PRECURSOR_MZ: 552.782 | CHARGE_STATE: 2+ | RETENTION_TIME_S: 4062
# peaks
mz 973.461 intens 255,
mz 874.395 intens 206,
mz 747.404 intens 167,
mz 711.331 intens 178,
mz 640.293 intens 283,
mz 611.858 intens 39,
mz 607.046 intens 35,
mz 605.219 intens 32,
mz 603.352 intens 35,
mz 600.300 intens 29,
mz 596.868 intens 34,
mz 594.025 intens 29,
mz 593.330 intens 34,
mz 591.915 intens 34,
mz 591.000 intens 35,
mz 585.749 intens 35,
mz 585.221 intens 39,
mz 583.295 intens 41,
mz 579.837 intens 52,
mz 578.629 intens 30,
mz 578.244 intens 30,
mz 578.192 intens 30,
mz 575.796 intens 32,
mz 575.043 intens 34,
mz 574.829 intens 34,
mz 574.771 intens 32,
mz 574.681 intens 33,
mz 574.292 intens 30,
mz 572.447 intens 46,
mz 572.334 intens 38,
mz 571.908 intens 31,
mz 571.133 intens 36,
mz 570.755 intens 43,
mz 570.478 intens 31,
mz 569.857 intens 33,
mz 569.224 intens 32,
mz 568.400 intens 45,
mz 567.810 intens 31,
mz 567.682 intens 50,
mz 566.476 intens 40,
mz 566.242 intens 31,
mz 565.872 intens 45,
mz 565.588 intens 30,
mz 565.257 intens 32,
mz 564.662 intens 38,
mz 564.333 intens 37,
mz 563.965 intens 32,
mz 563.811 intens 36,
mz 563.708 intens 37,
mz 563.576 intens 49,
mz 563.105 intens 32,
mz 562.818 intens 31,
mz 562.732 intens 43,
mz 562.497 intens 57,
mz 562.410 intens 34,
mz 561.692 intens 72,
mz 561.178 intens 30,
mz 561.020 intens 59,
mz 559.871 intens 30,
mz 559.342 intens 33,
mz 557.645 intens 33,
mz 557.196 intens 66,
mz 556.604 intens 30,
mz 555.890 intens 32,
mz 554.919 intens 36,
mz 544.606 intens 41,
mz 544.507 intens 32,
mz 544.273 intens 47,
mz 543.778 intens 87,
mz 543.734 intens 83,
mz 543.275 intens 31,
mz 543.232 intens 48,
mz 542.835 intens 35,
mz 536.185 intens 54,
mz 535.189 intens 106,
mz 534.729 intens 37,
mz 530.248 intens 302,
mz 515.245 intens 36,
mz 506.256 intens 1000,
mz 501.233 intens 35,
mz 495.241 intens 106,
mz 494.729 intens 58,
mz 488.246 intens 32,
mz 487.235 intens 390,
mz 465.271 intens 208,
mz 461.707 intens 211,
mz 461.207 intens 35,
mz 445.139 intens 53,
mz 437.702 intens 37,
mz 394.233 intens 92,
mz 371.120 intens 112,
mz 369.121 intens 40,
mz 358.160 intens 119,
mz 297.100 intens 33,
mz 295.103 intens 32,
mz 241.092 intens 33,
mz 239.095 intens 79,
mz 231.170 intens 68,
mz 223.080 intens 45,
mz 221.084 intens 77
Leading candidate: IEDPGQAYVL
Confidence: secure
Other candidates: none found
Mods: none; Bond coverage: 6 of 9; Protein's organism: Homo sapiens; Measured neutral mass: 1103.549 Da
Ion assignments:
231.170,y2
358.160,b3
394.233,y3
465.271,y4
543.778,precursor-H2O²⁺
544.273,precursor-NH3²⁺
593.330,y5
640.293,b6
711.331,b7
747.404,y7
874.395,b8
973.461,b9

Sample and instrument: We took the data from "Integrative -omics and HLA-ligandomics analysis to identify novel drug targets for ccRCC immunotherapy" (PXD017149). Taxonomy: Homo sapiens. The sample: material: tumor tissue; clinical group: clear cell renal cell carcinoma; extract: HLA class I peptides (W6/32 immunoprecipitation). Undigested sample; no protease applied. How were the spectra acquired? On LTQ Orbitrap, using CID.